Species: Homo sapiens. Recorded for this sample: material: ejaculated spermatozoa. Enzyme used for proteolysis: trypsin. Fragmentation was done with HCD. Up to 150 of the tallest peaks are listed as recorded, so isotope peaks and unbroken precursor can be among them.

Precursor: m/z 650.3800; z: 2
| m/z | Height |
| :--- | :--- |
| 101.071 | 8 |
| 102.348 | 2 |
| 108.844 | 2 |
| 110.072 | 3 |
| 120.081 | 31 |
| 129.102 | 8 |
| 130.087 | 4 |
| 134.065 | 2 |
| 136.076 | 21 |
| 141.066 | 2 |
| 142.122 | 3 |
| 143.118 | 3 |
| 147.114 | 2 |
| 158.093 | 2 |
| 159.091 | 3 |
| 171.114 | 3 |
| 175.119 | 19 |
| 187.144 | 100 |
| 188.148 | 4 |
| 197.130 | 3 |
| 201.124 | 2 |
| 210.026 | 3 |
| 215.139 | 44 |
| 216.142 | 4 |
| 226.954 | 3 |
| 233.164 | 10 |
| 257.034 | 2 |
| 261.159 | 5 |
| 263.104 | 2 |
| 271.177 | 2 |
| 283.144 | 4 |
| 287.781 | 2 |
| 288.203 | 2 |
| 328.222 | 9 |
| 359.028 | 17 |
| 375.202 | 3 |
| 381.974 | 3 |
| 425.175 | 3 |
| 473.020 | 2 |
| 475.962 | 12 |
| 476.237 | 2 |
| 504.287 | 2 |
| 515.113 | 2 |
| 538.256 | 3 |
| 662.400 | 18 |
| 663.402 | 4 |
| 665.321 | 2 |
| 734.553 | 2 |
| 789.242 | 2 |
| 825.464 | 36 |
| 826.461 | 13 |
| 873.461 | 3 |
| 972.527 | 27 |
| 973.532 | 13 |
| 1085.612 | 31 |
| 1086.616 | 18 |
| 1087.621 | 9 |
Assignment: TILFYFNLLR (0.99)
Modified residues: none | Elemental formula: C65H98N14O14 | Mass error: +5.2 ppm | Bonds covered: 6 of 9 | Protein: Choline transporter-like protein 5 (SLC44A5, Q8NCS7) | Location: 90-99 | Protein's organism: Homo sapiens | Observed mass: 1298.745 Da | Order taken from the database: T1-I2, F6-L8
Peaks accounted for:
120.081 → immonium F
136.076 → immonium Y
158.093 → y1-NH3
175.119 → y1
187.144 → a2
188.148 → a2 M+1
197.130 → b2-H2O
215.139 → b2
216.142 → b2 M+1
233.164 → int. LF-CO
261.159 → int. LF
271.177 → y2-NH3
288.203 → y2
328.222 → b3
375.202 → int. FNL
662.400 → y5
663.402 → y5 M+1
825.464 → y6
826.461 → y6 M+1
972.527 → y7
973.532 → y7 M+1
1085.612 → y8
1086.616 → y8 M+1
1087.621 → y8 M+2